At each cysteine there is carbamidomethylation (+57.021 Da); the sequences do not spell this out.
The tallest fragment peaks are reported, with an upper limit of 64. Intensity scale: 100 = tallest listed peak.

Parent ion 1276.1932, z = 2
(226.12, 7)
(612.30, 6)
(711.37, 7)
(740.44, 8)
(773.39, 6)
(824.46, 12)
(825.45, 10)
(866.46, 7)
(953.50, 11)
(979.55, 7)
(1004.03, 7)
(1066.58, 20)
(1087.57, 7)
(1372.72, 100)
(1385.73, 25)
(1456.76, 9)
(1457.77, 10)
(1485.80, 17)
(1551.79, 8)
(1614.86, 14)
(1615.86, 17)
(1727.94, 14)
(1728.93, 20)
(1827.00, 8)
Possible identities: {"ISPQVAEVLEIPVGSYEPNQLIR": 0.90}
Elemental formula: C115H187N29O36
Error: +1.0 ppm
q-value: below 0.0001
Organism: Ferrimicrobium acidiphilum
Neutral mass: 2550.372 Da
Order taken from the database: I1-E7, P12-E17, P18-R23
Ions assigned: [(1372.72, "y(12)"), (1728.93, "y(15) M+1"), (1066.58, "b(10)"), (1615.86, "y(14) M+1"), (1485.80, "y(13)"), (1614.86, "y(14)"), (1727.94, "y(15)"), (824.46, "b(8)"), (1827.00, "y(16)"), (740.44, "y(6)"), (226.12, "internal-PQ")]

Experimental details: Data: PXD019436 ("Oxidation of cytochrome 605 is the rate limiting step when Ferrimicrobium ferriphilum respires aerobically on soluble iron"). In terms of species, the sample is from Ferrimicrobium acidiphilum DSM 19497. Conditions of this sample: strain: DSM 19497; material: cells. Enzyme used for proteolysis: trypsin. Acquired on Orbitrap Fusion with HCD.